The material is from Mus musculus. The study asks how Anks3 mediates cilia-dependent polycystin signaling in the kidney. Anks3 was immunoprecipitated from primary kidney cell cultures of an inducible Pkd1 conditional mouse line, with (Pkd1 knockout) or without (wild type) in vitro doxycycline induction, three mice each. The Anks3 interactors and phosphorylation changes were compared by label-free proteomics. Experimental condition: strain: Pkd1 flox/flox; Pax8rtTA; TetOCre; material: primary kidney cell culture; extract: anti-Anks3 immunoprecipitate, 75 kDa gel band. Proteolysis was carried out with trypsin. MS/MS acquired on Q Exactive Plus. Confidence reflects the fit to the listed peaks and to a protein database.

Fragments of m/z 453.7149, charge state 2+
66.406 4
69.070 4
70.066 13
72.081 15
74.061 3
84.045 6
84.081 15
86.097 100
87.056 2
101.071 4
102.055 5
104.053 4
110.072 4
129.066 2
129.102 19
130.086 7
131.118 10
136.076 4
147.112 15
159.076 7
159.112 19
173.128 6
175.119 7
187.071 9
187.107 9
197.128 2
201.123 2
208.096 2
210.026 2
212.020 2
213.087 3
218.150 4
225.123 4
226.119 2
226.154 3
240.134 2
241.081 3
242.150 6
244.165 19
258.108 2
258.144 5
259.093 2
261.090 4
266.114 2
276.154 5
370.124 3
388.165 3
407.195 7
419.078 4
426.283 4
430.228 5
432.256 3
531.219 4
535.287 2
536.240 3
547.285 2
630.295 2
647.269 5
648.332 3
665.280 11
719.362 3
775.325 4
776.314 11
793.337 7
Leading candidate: IQEEMEK
Reliability: near certain
Chemical formula: C37H63N9O15S
Monoisotopic mass: 905.4164 Da
Taxon: Mus musculus
Measured neutral mass: 905.415 Da
Residues whose order the peaks leave open: none
Fragment ions: 147.112: y1, 276.154: y2, 407.195: y3, 536.240: y4, 665.280: y5, 793.337: y6, 242.150: b2, 129.102: y1-H2O, 130.086: y1-NH3, 258.144: y2-H2O, 647.269: y5-H2O, 775.325: y6-H2O, 776.314: y6-NH3, 388.165: y6-H2O²⁺, 225.123: b2-NH3, 241.081: internal EE-H2O, 258.108: internal QE, 259.093: internal EE, 261.090: internal EM, 84.045: E-H2O immonium, 84.081: K-NH3 immonium, 86.097: L/I immonium, 101.071: Q immonium, 102.055: E immonium, 104.053: M immonium